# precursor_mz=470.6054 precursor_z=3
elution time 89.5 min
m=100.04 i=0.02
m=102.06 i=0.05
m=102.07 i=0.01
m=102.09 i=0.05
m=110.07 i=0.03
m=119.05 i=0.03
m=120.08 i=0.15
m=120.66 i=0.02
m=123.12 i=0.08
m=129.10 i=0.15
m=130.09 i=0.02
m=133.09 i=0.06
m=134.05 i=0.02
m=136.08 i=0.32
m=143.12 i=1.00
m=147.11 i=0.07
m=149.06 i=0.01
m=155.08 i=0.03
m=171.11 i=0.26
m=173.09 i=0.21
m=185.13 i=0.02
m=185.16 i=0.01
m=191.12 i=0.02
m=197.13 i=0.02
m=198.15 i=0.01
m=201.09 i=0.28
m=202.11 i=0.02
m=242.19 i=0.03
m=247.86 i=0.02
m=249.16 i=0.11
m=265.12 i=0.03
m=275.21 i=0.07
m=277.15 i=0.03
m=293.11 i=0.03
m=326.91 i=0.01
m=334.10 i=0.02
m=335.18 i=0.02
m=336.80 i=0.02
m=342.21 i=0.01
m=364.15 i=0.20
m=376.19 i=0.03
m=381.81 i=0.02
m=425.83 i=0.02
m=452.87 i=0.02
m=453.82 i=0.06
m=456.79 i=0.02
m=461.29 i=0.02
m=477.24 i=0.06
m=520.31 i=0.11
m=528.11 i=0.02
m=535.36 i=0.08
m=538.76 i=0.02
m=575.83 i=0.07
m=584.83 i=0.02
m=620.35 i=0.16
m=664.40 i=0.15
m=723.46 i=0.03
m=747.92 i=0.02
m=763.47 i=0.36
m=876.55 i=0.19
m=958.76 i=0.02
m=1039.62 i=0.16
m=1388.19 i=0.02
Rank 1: GLAEYIVEFLKK [confident, 99%]
Modified residues: none
Elemental formula: C68H108N14O18
Theoretical neutral mass: 1408.7966 Da
Precursor mass error: -1.6 ppm
Intensity explained: 84%
Cleavages seen: 9 of 11
Organism: Homo sapiens
Stretches of unproven order: G1-L2, F9-L10
Matched peaks: 102.06 is Imm-E | 120.08 is Imm-F | 129.10 is y1-18 | 130.09 is y1-17 | 136.08 is Imm-Y | 143.12 is a2 | 147.11 is y1 | 171.11 is b2 | 173.09 is internal-AE-28 | 185.13 is internal-LA | 201.09 is internal-AE | 242.19 is internal-LK | 249.16 is internal-YI-28 | 265.12 is internal-EY-28 | 275.21 is y2 | 277.15 is internal-YI | 293.11 is internal-EY | 364.15 is internal-AEY | 376.19 is internal-VEF | 477.24 is internal-LAEY | 520.31 is y8^2 | 535.36 is y4 | 575.83 is y9-18^2 | 584.83 is y9^2 | 620.35 is y10^2 | 664.40 is y5 | 763.47 is y6 | 876.55 is y7 | 1039.62 is y8

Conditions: The sample was sourced from Homo sapiens. Conditions of this sample: strain: Jurkat; extract: K-GG peptide immunoprecipitation; method: SILAC triple labelling (light/medium/heavy), basic reversed-phase fractionation; fraction: basic reversed-phase fraction 5. Fragmentation: HCD.